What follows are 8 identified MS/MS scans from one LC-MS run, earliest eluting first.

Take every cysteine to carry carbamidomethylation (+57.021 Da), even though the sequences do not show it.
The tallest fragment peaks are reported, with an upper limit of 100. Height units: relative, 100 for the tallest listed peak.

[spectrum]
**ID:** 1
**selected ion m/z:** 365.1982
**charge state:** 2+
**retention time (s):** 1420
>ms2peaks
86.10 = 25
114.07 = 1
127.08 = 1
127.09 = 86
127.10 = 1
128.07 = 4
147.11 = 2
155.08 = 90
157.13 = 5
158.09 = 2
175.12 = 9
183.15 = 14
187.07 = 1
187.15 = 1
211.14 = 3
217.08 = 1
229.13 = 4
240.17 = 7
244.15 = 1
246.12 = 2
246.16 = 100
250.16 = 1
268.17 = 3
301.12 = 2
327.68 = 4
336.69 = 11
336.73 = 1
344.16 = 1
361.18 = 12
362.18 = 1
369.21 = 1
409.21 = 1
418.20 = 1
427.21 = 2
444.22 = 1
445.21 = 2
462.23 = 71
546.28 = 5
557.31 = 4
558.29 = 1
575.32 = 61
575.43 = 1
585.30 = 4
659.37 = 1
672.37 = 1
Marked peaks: 175.12 -> y(1); 246.16 -> y(2); 361.18 -> y(3); 462.23 -> y(4); 575.32 -> y(5); 672.37 -> y(6); 336.69 -> y(6)++; 155.08 -> b(2); 268.17 -> b(3); 369.21 -> b(4); 158.09 -> y(1)-NH3; 229.13 -> y(2)-NH3; 344.16 -> y(3)-NH3; 444.22 -> y(4)-H2O; 445.21 -> y(4)-NH3; 557.31 -> y(5)-H2O; 327.68 -> y(6)-H2O++; 250.16 -> b(3)-H2O; 127.09 -> a(2); 240.17 -> a(3); 183.15 -> PI-CO internal; 187.07 -> DA internal; 211.14 -> PI internal; 217.08 -> TD internal; 86.10 -> immonium L/I
Interpretation: GPITDAR 99%
PTMs: none | Bond coverage: 6 of 6 | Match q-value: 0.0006 | Source protein: Uncharacterized protein (BV898_15456, A0A9X6NB20) | Residues: 37-43

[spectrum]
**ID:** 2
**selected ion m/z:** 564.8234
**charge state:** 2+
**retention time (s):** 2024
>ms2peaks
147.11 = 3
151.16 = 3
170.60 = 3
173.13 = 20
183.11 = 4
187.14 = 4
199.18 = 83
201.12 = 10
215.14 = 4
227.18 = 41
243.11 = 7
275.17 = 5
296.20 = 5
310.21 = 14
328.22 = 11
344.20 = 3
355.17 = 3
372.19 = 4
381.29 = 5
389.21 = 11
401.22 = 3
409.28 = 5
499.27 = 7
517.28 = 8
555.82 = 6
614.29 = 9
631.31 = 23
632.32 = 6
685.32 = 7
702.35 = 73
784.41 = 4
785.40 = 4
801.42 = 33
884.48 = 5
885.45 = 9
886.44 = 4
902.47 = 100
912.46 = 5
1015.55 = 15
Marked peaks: 147.11 -> y(1); 275.17 -> y(2); 389.21 -> y(3); 631.31 -> y(5); 702.35 -> y(6); 801.42 -> y(7); 902.47 -> y(8); 1015.55 -> y(9); 227.18 -> b(2); 328.22 -> b(3); 372.19 -> y(3)-NH3; 614.29 -> y(5)-NH3; 685.32 -> y(6)-NH3; 885.45 -> y(8)-NH3; 499.27 -> y(9)-H2O++; 310.21 -> b(3)-H2O; 409.28 -> b(4)-H2O; 199.18 -> a(2); 555.82 -> p-H2O++; 173.13 -> TV-CO internal; 183.11 -> TV-H2O internal; 187.14 -> LT-CO internal; 201.12 -> TV internal; 215.14 -> LT internal; 243.11 -> NQ internal
Interpretation: ILTVANQNQK 99%
PTMs: none | Bond coverage: 8 of 9 | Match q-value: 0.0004 | Source protein: Large ribosomal subunit protein uL29 (BV898_00635, A0A1W0XE07) | Residues: 60-69

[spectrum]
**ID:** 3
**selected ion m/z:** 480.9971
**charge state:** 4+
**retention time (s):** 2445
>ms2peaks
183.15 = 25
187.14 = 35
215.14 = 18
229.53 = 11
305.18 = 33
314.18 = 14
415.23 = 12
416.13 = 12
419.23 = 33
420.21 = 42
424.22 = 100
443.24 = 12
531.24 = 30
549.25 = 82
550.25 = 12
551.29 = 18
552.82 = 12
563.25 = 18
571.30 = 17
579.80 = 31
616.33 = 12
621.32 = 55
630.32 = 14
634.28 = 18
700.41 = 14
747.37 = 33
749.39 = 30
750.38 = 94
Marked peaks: 305.18 -> y(3); 420.21 -> y(4); 549.25 -> y(5); 314.18 -> b(3); 415.23 -> b(4); 700.41 -> b(7); 419.23 -> b(8)++; 551.29 -> b(10)++; 579.80 -> b(11)++; 630.32 -> b(12)++; 531.24 -> y(5)-H2O; 571.30 -> b(11)-NH3++; 621.32 -> b(12)-H2O++; 187.14 -> TL-CO internal; 215.14 -> TL internal
Interpretation: KGQTVSVHYTGTLEDGTK 99%
PTMs: none | Bond coverage: 10 of 17 | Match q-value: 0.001 | Source protein: peptidylprolyl isomerase (BV898_14649, A0A9X6NIT4) | Residues: 21-38

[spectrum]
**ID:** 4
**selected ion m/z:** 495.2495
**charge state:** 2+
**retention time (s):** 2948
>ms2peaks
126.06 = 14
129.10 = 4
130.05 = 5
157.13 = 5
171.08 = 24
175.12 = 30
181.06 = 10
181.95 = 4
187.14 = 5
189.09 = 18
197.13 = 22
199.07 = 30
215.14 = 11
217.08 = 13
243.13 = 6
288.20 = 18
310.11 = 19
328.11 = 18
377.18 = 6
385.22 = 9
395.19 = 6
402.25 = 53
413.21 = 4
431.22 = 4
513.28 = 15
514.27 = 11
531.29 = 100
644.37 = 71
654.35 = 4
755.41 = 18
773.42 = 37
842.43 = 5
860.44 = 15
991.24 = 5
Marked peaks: 175.12 -> y(1); 288.20 -> y(2); 402.25 -> y(3); 531.29 -> y(4); 644.37 -> y(5); 773.42 -> y(6); 860.44 -> y(7); 217.08 -> b(2); 385.22 -> y(3)-NH3; 513.28 -> y(4)-H2O; 755.41 -> y(6)-H2O; 199.07 -> b(2)-H2O; 328.11 -> b(3)-H2O; 189.09 -> a(2); 215.14 -> EL-CO internal; 243.13 -> EL internal
Interpretation: ESELENLR 99%
PTMs: none | Bond coverage: 7 of 7 | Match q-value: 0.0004 | Source protein: transketolase (BV898_06408, A0A1W0WWS3) | Residues: 98-105

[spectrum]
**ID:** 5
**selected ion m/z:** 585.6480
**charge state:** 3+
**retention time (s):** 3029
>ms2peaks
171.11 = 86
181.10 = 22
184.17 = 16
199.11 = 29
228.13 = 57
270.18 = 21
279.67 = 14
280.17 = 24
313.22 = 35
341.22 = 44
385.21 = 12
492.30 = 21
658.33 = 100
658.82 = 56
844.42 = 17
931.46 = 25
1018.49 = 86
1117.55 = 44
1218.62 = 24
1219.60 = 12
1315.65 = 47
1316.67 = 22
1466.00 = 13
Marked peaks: 844.42 -> y(8); 931.46 -> y(9); 1018.49 -> y(10); 1117.55 -> y(11); 1218.62 -> y(12); 1315.65 -> y(13); 658.33 -> y(13)++; 171.11 -> b(2); 228.13 -> b(3); 341.22 -> b(4); 313.22 -> a(4); 181.10 -> PT-H2O internal; 199.11 -> PT internal; 270.18 -> VGL internal; 385.21 -> PTVS internal
Interpretation: AVGLVPTVSSTSTHAAEK 99%
PTMs: none | Bond coverage: 9 of 17 | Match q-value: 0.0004 | Source protein: Uncharacterized protein (BV898_14959, A0A9X6N9S8) | Residues: 359-376

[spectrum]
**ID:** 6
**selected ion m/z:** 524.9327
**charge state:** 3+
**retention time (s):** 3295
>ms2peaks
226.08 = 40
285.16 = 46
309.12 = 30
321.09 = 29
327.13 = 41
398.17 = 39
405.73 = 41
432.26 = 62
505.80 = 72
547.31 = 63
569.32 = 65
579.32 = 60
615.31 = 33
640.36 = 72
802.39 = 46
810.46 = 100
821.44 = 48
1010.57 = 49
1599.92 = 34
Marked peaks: 432.26 -> y(4); 569.32 -> y(5); 285.16 -> y(5)++; 640.36 -> y(6); 810.46 -> y(8); 405.73 -> y(8)++; 1010.57 -> y(10); 505.80 -> y(10)++; 579.32 -> y(11)++; 547.31 -> y(11)-CH4SO++; 226.08 -> b(2)-H2O; 327.13 -> b(3)-H2O; 398.17 -> b(4)-H2O
Interpretation: ENTAM(+15.99)SLGLAHGLSR 90%
PTMs: oxidation on M5 | Bond coverage: 6 of 14 | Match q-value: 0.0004 | Source protein: Nucleolar protein 58 (BV898_05340, A0A1W0WZZ5) | Residues: 135-149

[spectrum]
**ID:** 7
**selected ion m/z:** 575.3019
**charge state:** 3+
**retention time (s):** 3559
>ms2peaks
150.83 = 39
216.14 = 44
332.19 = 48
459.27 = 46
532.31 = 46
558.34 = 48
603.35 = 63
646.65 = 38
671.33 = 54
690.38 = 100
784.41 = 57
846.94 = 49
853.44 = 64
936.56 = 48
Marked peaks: 332.19 -> y(3); 532.31 -> y(5); 603.35 -> y(6); 690.38 -> y(7); 853.44 -> y(8); 671.33 -> b(6); 784.41 -> b(7)
Interpretation: KIGEENLSYSALSGQK 90%
PTMs: none | Bond coverage: 7 of 15 | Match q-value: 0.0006 | Source protein: Calcium-transporting ATPase (BV898_16107, A0A9X6RKZ4) | Residues: 994-1009

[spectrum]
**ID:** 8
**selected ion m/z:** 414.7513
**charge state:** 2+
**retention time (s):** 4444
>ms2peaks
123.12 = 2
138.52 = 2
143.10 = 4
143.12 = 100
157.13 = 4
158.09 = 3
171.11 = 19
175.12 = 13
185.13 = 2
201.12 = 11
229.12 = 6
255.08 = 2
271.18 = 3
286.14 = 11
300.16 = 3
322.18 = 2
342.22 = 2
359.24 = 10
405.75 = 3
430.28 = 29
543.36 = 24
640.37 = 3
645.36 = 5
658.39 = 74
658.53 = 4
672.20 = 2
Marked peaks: 175.12 -> y(1); 359.24 -> y(3); 430.28 -> y(4); 543.36 -> y(5); 658.39 -> y(6); 171.11 -> b(2); 286.14 -> b(3); 158.09 -> y(1)-NH3; 271.18 -> y(2)-NH3; 342.22 -> y(3)-NH3; 143.12 -> a(2); 405.75 -> p-H2O++; 157.13 -> LA-CO internal; 185.13 -> LA internal; 201.12 -> ID-CO internal; 229.12 -> ID internal; 300.16 -> DLA internal
Interpretation: GIDLAALR 99%
PTMs: none | Bond coverage: 5 of 7 | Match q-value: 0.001 | Source protein: Acetyltransferase component of pyruvate dehydrogenase complex (BV898_04271, A0A1W0X2Z6) | Residues: 390-397

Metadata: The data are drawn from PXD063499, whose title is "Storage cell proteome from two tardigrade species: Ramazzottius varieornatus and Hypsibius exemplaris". Organisms in this study: Ramazzottius varieornatus and Hypsibius exemplaris. Storage cells from 100 starved adults per replicate isolated in HBSS, filtered (35 µm), processed with iST kit (lysis, trypsin digestion); nanoLC C18 120 min gradient, Orbitrap Exploris 480 with FAIMS (CV -45/-60), DDA HCD. Sample details: material: storage cells; treatment: starved 48 h. Cleavage enzyme: trypsin. Fragmentation by HCD; spectra measured on Orbitrap Exploris 480.